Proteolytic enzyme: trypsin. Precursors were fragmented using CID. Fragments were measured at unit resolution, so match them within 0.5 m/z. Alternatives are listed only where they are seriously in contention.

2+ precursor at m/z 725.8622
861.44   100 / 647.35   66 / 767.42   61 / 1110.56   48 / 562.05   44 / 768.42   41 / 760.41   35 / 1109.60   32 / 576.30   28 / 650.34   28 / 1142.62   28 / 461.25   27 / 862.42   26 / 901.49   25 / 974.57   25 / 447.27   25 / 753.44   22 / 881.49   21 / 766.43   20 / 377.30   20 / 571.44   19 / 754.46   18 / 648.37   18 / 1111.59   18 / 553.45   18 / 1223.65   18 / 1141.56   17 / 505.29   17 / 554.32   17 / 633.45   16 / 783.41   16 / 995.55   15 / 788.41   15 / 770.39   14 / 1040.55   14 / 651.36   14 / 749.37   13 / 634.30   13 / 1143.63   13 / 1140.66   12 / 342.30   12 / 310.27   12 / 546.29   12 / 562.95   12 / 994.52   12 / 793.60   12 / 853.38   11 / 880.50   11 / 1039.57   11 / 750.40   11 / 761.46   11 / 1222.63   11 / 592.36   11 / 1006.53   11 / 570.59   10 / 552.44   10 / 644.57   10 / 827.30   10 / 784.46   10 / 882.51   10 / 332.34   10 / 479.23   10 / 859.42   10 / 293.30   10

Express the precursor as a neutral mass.
In daltons, 1449.710, from (m/z − 1.00728) × 2.

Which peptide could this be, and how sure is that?
1) NNLDNLVYQTEK - confident

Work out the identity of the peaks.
[(377.30, "y3"), (505.29, "y4"), (767.42, "y6"), (880.50, "y7"), (994.52, "y8"), (1109.60, "y9"), (1222.63, "y10"), (342.30, "b3"), (571.44, "b5"), (783.41, "b7"), (650.34, "y5-H2O"), (553.45, "b5-H2O"), (766.43, "b7-NH3"), (651.36, "y5-H2O M+1"), (784.46, "b7 M+1")]

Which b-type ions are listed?
b3, b5 and b7.

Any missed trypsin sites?
No, none.

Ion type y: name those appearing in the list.
y3, y4, y6, y7, y8, y9 and y10.